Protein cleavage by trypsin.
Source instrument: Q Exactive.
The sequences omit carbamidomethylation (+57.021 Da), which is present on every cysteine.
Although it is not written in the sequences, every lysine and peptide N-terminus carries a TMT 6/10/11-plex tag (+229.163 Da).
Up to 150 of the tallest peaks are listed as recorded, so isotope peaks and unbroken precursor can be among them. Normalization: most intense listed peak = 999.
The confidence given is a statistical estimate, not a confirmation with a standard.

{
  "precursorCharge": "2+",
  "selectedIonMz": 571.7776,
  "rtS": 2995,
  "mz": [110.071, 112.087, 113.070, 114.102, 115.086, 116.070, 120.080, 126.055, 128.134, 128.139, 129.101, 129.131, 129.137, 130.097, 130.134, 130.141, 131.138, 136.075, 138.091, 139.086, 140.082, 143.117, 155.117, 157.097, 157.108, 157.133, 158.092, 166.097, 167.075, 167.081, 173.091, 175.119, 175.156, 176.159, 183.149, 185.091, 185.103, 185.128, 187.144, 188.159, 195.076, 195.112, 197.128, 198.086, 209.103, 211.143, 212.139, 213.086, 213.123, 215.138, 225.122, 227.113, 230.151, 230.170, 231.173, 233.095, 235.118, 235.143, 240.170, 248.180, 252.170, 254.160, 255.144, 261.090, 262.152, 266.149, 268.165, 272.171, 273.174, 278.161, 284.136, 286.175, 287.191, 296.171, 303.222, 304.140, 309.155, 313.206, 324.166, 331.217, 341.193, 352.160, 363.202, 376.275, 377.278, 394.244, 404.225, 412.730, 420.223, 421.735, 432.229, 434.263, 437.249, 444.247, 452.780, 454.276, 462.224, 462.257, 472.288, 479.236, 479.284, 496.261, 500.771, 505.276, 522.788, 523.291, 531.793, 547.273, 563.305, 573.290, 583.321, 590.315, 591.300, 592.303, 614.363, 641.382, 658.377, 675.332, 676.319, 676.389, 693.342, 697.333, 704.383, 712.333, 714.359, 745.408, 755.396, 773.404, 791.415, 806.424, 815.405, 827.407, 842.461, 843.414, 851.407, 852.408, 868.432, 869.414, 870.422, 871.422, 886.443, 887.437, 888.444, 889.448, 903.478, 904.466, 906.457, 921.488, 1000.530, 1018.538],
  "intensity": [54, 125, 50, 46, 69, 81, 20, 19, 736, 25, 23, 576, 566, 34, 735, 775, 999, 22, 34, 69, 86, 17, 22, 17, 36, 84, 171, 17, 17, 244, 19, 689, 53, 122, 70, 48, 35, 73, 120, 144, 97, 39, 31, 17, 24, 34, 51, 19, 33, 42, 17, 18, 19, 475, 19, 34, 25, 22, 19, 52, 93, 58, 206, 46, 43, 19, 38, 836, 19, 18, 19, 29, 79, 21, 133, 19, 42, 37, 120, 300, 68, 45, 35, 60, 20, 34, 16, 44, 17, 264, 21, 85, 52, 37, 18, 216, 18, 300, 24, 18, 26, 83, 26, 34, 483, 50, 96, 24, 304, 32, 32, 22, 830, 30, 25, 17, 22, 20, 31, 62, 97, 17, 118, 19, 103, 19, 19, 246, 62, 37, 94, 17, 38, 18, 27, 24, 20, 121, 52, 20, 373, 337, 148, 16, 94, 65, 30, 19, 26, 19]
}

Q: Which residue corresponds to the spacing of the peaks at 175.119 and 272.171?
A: The separation is 97.052, consistent with proline (P) at residue mass 97.053.

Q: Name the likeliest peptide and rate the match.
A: TMELS(+79.97)PR
Chance of being right: 99%

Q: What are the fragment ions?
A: 131.138 tag reporter, 272.171 y2, 591.300 b3, 130.141 tag reporter, 128.134 tag reporter, 130.134 tag reporter, 175.119 y1, 129.131 tag reporter, 129.137 tag reporter, 522.788 prec-H3PO4^2, 230.170 cleaved tag, 563.305 a3, 331.217 b1, 462.257 b2, 773.404 b5-H3PO4, 454.276 y4-H3PO4, 255.144 y2-NH3, 158.092 y1-NH3, 303.222 a1, 112.087 imm. R-NH3, 704.383 b4, 714.359 y6-H3PO4, 434.263 a2, 341.193 y3-H3PO4, 676.389 a4, 254.160 y2-H2O, 523.291 prec-H3PO4^2 M+1, 261.090 ME internal, 444.247 b2-H2O, 157.108 y1-H2O, 233.095 ME-CO internal, 583.321 y5-H3PO4, 592.303 b3 M+1, 128.139 tag reporter, 231.173 cleaved tag M+1, 273.174 y2 M+1

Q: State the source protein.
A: Zinc finger homeobox protein 3 (ZFHX3, Q15911), residues 2791 to 2797.

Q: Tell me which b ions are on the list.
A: b1, b2, b3 and b4.